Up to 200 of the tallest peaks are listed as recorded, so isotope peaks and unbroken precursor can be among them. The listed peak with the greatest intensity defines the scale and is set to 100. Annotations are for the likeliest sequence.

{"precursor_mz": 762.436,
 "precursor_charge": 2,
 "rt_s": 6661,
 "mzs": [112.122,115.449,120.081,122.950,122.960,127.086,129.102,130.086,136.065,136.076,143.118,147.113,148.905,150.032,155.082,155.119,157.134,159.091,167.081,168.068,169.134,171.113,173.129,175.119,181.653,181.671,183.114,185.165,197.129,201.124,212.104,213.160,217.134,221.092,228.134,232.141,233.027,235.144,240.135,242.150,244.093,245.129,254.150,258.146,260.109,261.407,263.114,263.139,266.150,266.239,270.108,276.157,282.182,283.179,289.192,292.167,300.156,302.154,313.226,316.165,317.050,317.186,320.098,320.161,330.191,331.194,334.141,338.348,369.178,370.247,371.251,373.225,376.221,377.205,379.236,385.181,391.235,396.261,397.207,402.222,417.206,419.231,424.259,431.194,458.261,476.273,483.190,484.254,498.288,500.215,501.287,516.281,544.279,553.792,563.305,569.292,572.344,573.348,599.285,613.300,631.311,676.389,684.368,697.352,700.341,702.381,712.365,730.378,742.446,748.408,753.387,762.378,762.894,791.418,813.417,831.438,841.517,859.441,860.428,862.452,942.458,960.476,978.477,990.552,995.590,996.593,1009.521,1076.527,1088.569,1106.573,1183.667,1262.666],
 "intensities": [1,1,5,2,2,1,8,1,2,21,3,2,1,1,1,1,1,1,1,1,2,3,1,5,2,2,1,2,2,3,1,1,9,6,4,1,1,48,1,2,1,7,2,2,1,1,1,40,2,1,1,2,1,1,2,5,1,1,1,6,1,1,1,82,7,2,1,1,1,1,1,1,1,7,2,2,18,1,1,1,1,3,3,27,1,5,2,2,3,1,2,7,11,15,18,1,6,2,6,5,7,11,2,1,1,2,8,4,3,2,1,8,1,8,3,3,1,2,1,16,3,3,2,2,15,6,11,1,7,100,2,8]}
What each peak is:
y1 147.113
y3 289.192
y4 376.221
y6 572.344
y8 742.446
y9 841.517
y11 995.590
y13 1183.667
b2 171.113
b3 228.134
y1-H2O 129.102
y1-NH3 130.086
y2-NH3 201.124
y5-NH3 458.261
a2 143.118
y6 iso1 573.348
y11 iso1 996.593
Potential peptides: {"AVGLGMPGVGLPVSAAK": "80%"}
Measured neutral mass: 1522.857 Da

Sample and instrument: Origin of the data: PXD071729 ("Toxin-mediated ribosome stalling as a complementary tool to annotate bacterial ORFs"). The sample analysed here came from Mycobacterium tuberculosis H37Rv. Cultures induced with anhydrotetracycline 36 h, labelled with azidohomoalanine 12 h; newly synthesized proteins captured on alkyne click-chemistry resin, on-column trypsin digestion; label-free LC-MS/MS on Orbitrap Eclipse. enzyme=trypsin. Mass spectrometer: Orbitrap Eclipse.